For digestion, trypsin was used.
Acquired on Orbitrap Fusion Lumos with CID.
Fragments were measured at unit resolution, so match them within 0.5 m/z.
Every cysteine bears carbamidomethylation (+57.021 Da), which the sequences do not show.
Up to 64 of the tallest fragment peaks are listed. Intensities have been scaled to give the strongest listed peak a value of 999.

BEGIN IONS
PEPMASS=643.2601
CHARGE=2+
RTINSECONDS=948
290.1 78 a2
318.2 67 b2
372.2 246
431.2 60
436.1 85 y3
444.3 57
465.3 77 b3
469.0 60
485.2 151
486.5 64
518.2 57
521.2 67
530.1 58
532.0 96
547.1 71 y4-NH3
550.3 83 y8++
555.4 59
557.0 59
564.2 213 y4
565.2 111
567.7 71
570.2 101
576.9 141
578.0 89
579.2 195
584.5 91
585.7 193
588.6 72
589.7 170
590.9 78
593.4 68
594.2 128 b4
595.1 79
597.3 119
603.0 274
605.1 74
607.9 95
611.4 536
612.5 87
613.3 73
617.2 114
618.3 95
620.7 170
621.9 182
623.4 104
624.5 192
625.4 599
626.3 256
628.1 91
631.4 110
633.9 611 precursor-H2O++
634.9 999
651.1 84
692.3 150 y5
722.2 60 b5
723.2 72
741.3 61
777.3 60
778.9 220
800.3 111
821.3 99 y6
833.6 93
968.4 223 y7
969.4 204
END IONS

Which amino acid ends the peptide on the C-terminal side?
R, that is, arginine.

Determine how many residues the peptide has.
Residues: 9.

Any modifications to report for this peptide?
Yes, the peptide bears oxidation on M3 and oxidation on M7.

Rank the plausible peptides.
1. WMM(+15.99)EQQM(+15.99)NR (99%)

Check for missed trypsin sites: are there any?
It has none.